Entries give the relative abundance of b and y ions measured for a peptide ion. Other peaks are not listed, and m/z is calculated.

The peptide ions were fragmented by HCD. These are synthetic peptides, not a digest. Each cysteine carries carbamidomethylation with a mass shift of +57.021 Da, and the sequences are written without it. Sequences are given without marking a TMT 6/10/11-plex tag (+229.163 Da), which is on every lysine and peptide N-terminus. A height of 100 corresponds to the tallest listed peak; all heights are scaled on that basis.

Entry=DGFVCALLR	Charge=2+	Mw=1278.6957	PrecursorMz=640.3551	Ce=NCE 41
* 175.119	100 "y1"
* 935.513	96 "y8"
* 879.423	81 "b6"
* 549.287	72 "b3"
* 648.355	69 "b4"
* 808.386	66 "b5"
* 345.197	31 "b1"
* 992.507	27 "b7"
* 402.219	17 "b2"
* 632.355	13 "y5"
* 472.324	12 "y4"
* 731.423	11 "y6"
* 1105.591	11 "b8"
* 288.203	10 "y2"
* 878.492	7 "y7"
* 401.287	6 "y3"

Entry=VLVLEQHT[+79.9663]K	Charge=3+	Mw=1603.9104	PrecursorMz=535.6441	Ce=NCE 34
* 541.391	100 "b3"
* 376.276	76 "y1"
* 783.518	76 "b5"
* 654.475	74 "b4"
* 347.678	66 "y3^2"
* 911.576	50 "b6"
* 442.323	26 "b2"
* 524.821	20 "b7^2"
* 329.239	18 "b1"
* 557.290	12 "y2"
* 411.707	7 "y4^2"
* 694.349	7 "y3"
* 615.328	5 "b8^2"
* 532.771	4 "y6^2"
* 638.847	4 "y8^2"
* 476.229	3 "y5^2"

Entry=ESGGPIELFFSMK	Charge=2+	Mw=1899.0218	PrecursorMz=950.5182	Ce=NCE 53
* 560.288	100 "b4"
* 359.213	80 "b1"
* 503.266	47 "b3"
* 446.245	38 "b2"
* 376.276	26 "y1"
* 657.341	24 "b5"
* 770.425	23 "b6"
* 899.467	22 "b7"
* 507.316	9 "y2"
* 594.348	7 "y3"
* 741.417	5 "y4"
* 888.485	2 "y5"
* 1012.551	2 "b8"

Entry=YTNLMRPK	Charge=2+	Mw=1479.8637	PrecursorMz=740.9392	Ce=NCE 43
* 473.328	100 "y2"
* 608.324	36 "b3"
* 393.234	34 "b1"
* 721.408	34 "b4"
* 852.449	23 "b5"
* 1088.645	23 "y7"
* 376.276	19 "y1"
* 494.281	15 "b2"
* 987.597	9 "y6"
* 760.470	8 "y4"
* 1008.550	8 "b6"
* 873.554	7 "y5"

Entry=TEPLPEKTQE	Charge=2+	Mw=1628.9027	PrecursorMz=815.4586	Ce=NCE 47
* 460.260	100 "b2"
* 331.218	80 "b1"
* 557.313	54 "b3"
* 960.520	51 "y6"
* 670.397	39 "b4"
* 734.425	24 "y4"
* 1170.657	9 "y8"
* 863.467	8 "y5"
* 896.493	8 "b6"
* 1073.604	5 "y7"
* 377.167	2 "y3"

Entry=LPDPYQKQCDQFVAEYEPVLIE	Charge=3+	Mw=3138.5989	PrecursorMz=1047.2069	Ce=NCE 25
* 1285.635	100 "b17^2"
* 1039.543	59 "b13^2"
* 1139.583	40 "b15^2"
* 570.350	36 "y5"
* 1075.061	25 "b14^2"
* 1221.114	23 "b16^2"
* 990.008	19 "b12^2"
* 555.334	18 "b3"
* 261.145	17 "y2"
* 1383.696	14 "b19^2"
* 916.474	12 "b11^2"
* 1440.238	9 "b20^2"
* 374.229	7 "y3"
* 343.254	6 "b1"
* 714.916	6 "b8^2"
* 852.445	6 "b10^2"
* 650.887	5 "b7^2"
* 699.392	4 "y6"
* 148.060	3 "y1"
* 794.932	3 "b9^2"
* 862.456	3 "y7"
* 815.450	2 "b5"

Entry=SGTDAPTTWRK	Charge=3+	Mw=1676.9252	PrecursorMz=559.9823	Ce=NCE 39
* 544.824	100 "y7^2"
* 590.298	71 "b4"
* 661.335	39 "b5"
* 376.276	20 "y1"
* 509.306	8 "y6^2"
* 317.202	6 "b1"
* 681.372	6 "y10^2"
* 475.271	4 "b3"
* 651.836	4 "b10^2"
* 859.436	4 "b7"
* 359.732	3 "y3^2"
* 602.338	3 "y8^2"
* 1017.604	3 "y6"
* 374.224	2 "b2"
* 410.256	2 "y4^2"
* 652.862	2 "y9^2"
* 960.484	2 "b8"
* 266.692	1 "y2^2"
* 532.377	1 "y2"
* 758.388	1 "b6"
* 819.504	1 "y4"

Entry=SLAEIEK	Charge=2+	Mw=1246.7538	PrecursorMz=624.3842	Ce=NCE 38
* 630.366	100 "b4"
* 317.202	76 "b1"
* 376.276	69 "y1"
* 430.286	55 "b2"
* 618.402	50 "y3"
* 505.318	49 "y2"
* 501.323	44 "b3"
* 818.482	42 "y5"
* 743.450	37 "b5"
* 747.445	31 "y4"
* 872.493	28 "b6"
* 931.566	22 "y6"

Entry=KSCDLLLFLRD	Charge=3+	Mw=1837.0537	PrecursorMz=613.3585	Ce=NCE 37
* 475.263	100 "b4^2"
* 588.347	64 "b6^2"
* 644.889	61 "b7^2"
* 531.805	37 "b5^2"
* 889.551	25 "y7"
* 718.423	18 "b8^2"
* 663.382	13 "y5"
* 776.466	12 "y6"
* 774.965	7 "b9^2"
* 294.218	6 "b1^2"
* 550.298	6 "y4"
* 1251.640	5 "y10"
* 403.230	4 "y3"
* 417.749	4 "b3^2"
* 290.146	3 "y2"
* 1004.578	3 "y8"
* 337.734	2 "b2^2"
* 1164.608	2 "y9"
* 1175.686	2 "b6"

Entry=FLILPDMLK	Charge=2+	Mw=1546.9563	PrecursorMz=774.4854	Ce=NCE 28
* 716.491	100 "b4"
* 832.480	95 "y5"
* 620.400	71 "y3"
* 603.407	53 "b3"
* 928.570	41 "b6"
* 945.564	27 "y6"
* 490.323	26 "b2"
* 377.239	22 "b1"
* 735.427	16 "y4"
* 1058.648	15 "y7"
* 376.276	13 "y1"
* 1171.732	9 "y8"
* 1172.695	6 "b8"
* 489.360	5 "y2"

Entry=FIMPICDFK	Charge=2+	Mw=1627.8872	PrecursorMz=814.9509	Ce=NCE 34
* 621.363	100 "b3"
* 490.323	97 "b2"
* 523.344	90 "y2"
* 1008.539	82 "y6"
* 377.239	81 "b1"
* 1139.579	29 "y7"
* 798.402	23 "y4"
* 376.276	22 "y1"
* 1106.558	22 "b7"
* 638.371	13 "y3"
* 1252.663	12 "y8"
* 831.500	10 "b5"
* 504.773	8 "y6^2"
* 911.486	6 "y5"
* 570.293	4 "y7^2"
* 991.531	4 "b6"
* 718.416	3 "b4"
* 399.704	1 "y4^2"